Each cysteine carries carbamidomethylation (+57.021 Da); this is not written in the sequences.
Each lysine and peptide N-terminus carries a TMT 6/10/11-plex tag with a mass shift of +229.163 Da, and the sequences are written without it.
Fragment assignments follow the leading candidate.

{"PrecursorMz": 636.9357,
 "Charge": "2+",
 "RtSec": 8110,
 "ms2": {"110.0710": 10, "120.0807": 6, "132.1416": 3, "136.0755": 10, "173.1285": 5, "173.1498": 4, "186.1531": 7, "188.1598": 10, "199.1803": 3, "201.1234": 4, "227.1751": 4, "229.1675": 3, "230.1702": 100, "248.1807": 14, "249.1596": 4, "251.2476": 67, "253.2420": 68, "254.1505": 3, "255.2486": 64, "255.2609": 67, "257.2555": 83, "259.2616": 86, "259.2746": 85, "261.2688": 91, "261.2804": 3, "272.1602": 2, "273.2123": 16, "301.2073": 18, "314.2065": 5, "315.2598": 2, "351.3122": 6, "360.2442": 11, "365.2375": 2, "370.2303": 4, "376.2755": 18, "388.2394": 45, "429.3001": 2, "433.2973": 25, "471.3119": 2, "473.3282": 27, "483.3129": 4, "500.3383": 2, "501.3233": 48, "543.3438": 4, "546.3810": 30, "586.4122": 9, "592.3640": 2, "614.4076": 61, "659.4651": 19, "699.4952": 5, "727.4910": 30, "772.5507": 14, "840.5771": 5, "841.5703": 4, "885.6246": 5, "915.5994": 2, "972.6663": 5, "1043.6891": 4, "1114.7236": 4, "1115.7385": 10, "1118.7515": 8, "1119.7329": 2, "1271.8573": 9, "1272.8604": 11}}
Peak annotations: {"376.2755": "y(1)", "433.2973": "y(2)", "546.3810": "y(3)", "659.4651": "y(4)", "772.5507": "y(5)", "972.6663": "y(7)", "301.2073": "b(1)", "388.2394": "b(2)", "501.3233": "b(3)", "614.4076": "b(4)", "727.4910": "b(5)", "840.5771": "b(6)", "370.2303": "b(2)-H2O", "483.3129": "b(3)-H2O", "273.2123": "a(1)", "360.2442": "a(2)", "473.3282": "a(3)", "586.4122": "a(4)", "699.4952": "a(5)", "1272.8604": "precursor", "314.2065": "internal-SIL", "230.1702": "cleaved tag"}
Rank 1: ASILILGK
Match probability: 0.99
PTMs: only the fixed ones; Theoretical neutral mass: 1271.8583 Da; Precursor error: -1.1 ppm; Matched intensity: 40%; Bond coverage: 7 of 7; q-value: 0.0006; Source protein: Cytokine receptor domeless (MGAL_10B025503, A0A8B6DWL2); Precursor neutral mass: 1271.857 Da

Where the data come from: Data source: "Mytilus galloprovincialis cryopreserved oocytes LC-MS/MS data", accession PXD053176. Species sampled: Mytilus galloprovincialis. Sample details: material: oocytes; multiplexed conditions: seawater control, DMSO 1.5 M, ethylene glycol 1.5 M, each cryoprotectant with flash freezing or monitored slow freezing; fraction: 8. Protein digestion was performed with trypsin. For these measurements the instrument was LTQ Orbitrap Elite.